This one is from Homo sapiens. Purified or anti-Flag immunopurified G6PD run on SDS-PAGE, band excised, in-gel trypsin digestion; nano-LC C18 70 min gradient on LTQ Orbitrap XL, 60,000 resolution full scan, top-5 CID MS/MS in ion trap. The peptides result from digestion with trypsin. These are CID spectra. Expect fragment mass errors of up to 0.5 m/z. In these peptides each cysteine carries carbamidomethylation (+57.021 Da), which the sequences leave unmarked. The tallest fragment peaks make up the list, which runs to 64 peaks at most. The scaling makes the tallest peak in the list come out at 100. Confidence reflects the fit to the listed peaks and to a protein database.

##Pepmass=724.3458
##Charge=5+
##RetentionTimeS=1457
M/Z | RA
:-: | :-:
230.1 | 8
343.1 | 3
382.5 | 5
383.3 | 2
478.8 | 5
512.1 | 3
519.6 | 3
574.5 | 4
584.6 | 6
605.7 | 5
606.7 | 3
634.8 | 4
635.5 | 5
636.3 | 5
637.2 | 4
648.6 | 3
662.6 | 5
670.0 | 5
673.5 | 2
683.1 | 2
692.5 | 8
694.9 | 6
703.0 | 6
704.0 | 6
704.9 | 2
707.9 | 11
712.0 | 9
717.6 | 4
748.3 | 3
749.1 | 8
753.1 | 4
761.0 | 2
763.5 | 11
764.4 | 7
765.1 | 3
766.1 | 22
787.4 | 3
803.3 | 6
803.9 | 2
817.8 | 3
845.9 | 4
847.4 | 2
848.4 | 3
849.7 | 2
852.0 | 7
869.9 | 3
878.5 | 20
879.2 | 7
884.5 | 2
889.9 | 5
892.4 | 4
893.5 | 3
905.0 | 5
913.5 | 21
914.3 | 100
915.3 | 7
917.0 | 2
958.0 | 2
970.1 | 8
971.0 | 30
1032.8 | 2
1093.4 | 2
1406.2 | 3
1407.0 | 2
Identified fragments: nothing assigned
Leading candidate: no peptide assigned
Neutral mass: 3616.693 Da